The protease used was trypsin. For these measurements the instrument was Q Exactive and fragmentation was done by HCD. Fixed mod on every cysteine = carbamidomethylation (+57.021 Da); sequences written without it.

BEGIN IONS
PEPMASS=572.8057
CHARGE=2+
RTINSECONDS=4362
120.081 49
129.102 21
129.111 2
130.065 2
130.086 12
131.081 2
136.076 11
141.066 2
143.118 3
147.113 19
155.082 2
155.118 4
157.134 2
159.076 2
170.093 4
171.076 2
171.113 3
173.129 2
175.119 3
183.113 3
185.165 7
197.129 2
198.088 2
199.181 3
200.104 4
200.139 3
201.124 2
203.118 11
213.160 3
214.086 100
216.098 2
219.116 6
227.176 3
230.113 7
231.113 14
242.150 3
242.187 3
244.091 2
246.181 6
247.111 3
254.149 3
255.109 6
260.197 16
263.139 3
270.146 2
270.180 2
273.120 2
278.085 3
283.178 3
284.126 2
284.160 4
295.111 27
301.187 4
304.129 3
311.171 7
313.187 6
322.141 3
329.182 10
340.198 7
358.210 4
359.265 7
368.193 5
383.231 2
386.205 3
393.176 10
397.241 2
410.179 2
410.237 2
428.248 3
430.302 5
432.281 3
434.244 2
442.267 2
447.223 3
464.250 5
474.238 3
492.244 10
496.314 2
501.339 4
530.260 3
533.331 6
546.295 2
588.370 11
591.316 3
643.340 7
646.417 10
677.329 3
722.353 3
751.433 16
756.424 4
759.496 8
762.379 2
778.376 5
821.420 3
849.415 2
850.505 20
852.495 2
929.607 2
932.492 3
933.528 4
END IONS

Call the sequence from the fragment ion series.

Neutral mass 1143.597 Da (precursor m/z 572.8057, 2+).

y series (read from the C-terminus; start 19.018, water plus a proton):
y1 147.113: +128.095 = K
y2 260.197: +113.084 = L/I
y3 359.265: +99.068 = V
y4 430.302: +71.037 = A
y5 501.339: +71.037 = A
y6 588.370: +87.031 = S
y7 751.433: +163.063 = Y
y8 850.505: +99.072 = V
From the last y ion up to MH+: 294.10 = a gap consistent with F + M(+15.99), or M + Y

So far the sequence reads [gap 294.10]VYSAAVLK, with masses in place of the unread parts. Leu and Ile weigh the same, so both are written L.

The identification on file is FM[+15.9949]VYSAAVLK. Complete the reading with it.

The gap of 294.10 is FM[+15.9949], calculated 294.104.
Total: 1143.600 Da calculated, 1143.597 Da from the precursor.

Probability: 99%
Peak assignments: imm F 120.081, y1-H2O 129.102, y1-NH3 130.086, imm Y 136.076, y1 147.113, int. SAA 230.113, b2-CH4SO 231.113, int. AAV 242.150, y2-H2O 242.187, y2 260.197, b2 295.111, int. YSA-H2O 304.129, int. YSA 322.141, int. SAAV 329.182, y3 359.265, int. YSAA 393.176, y4 430.302, y5 501.339, y6 588.370, b7-CH4SO 722.353, y7 751.433, b8-CH4SO 821.420, y8 850.505
Probable second peptide in the scan: GGTGLIITSVVK, charge 2, m/z 572.85; its peaks: b3 216.098, y2 246.181, b4 273.120, b5 386.205, y4 432.281, y5 533.331, y6 646.417, y7 759.496, y9 929.607